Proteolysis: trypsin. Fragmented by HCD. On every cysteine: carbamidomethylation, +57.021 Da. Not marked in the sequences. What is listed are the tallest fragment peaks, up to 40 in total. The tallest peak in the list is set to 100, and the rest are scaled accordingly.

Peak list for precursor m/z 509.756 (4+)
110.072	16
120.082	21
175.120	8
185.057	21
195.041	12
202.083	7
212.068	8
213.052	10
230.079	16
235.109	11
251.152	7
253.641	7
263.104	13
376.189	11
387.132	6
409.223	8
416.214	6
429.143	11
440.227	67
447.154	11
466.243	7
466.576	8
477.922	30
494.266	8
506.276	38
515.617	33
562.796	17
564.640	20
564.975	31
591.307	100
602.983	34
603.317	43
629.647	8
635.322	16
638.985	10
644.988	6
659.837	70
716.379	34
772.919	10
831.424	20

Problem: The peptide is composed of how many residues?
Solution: Length: 17 residues.

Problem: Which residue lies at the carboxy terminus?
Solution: Arginine, R.

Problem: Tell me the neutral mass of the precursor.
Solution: 2034.995 Da, i.e. (m/z − 1.00728) × 4.

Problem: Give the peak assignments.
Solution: y(1) (175.120); y(3) (409.223); y(4) (506.276); y(4)++ (253.641); y(7) (831.424); y(7)++ (416.214); y(8)++ (494.266); y(9)++ (562.796); y(10)++ (591.307); y(11)++ (659.837); y(11)+++ (440.227); y(12)++ (716.379); y(12)+++ (477.922); y(13)++ (772.919); y(13)+++ (515.617); y(14)+++ (564.640); y(15)+++ (602.983); b(2) (230.079); b(2)-H2O (212.068); b(2)-NH3 (213.052); a(2) (202.083); SF internal (235.109); LH internal (251.152); DF internal (263.104); DFL internal (376.189); H immonium (110.072); F immonium (120.082); y(14)+++ iso1 (564.975); y(15)+++ iso1 (603.317)

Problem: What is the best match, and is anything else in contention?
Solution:
- DNDFLLHGHRPPMPSFR (confidence 99%)

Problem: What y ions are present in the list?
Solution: y1, y3, y4, y7, y8, y9, y10, y11, y12, y13, y14 and y15.